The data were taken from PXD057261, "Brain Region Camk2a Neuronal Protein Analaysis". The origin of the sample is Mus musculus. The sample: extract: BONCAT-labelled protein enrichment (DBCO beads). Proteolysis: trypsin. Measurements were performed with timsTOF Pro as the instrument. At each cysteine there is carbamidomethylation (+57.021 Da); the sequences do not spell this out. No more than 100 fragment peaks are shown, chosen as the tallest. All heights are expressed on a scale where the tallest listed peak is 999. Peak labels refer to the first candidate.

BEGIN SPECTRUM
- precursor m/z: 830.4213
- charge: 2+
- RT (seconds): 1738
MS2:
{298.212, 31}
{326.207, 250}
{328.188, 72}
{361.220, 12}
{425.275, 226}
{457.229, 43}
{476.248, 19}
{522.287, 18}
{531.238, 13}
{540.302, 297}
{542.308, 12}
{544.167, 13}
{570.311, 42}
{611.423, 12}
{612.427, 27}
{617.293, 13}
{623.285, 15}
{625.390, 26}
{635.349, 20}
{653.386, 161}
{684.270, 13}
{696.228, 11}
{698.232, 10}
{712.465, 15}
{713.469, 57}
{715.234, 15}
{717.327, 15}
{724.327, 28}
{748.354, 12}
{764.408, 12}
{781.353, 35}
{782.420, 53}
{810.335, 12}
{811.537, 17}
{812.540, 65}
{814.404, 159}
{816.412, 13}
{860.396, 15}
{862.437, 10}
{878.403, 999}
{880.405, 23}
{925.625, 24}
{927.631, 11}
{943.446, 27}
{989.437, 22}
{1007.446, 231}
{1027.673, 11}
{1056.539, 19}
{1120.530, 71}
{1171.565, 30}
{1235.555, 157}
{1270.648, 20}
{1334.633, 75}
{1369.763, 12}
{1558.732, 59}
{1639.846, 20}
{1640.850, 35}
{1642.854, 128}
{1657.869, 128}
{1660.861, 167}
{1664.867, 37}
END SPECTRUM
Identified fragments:
361.220	y3 +SVR
476.248	y4 +D
623.285	y5 +M[Oxidation]
724.327	y6 +T
781.353	y7 +G
878.403	y8 +P
1007.446	y9 +E
1120.530	y10 +L
1235.555	y11 +D
1334.633	y12 +V
326.207	b3 +[Formyl]-AIL
425.275	b4 +V
540.302	b5 +D
653.386	b6 +L
814.404	y8-CH4SO
860.396	y8-H2O
943.446	y9-CH4SO
989.437	y9-H2O
1171.565	y11-CH4SO
522.287	b5-H2O
298.212	a3
625.390	a6
328.188	int(LVD)
457.229	int(VDLE)
Best hit: [Formyl]-AILVDLEPGTM[Oxidation]DSVR (0.85)
PTMs: formylation on the N-terminus and oxidation on M11
Molecular formula: C70H118N18O26S
Monoisotopic mass: 1658.8185 Da
Matched intensity: 72%
Bonds covered: 10 of 14
Precursor neutral mass: 1658.828 Da